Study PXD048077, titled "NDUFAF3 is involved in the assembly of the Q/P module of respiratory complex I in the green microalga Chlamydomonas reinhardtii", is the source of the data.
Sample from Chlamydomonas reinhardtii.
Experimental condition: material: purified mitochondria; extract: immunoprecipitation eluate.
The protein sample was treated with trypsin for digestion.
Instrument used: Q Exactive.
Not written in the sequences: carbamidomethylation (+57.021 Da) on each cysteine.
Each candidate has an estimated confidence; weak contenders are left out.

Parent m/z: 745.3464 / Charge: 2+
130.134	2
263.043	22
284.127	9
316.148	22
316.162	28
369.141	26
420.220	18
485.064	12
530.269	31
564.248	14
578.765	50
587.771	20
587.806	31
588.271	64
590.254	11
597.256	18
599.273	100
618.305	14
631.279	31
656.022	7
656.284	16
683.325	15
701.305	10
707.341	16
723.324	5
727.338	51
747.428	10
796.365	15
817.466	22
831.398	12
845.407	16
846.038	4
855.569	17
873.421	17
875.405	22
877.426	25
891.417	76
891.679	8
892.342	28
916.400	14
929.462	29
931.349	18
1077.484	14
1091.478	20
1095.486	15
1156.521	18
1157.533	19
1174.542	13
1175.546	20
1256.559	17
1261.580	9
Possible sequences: {"DLSPDAP[Oxidation]AEASTSGR": "very weak, 30%"}
Neutral mass: 1488.678 Da
Annotation:
420.220 → y4
707.341 → y7 +EAS
891.417 → y9 +P[Oxidation]A
1077.484 → y11 +DA
1174.542 → y12 +P
587.771 → y12^2
1261.580 → y13 +S
631.279 → y13^2
316.148 → b3 +DLS
599.273 → b6 +PDA
873.421 → y9-H2O
1156.521 → y12-H2O
578.765 → y12-H2O^2
284.127 → PDA internal
597.256 → PDAP[Oxidation]AE internal
1157.533 → y12-H2O 13C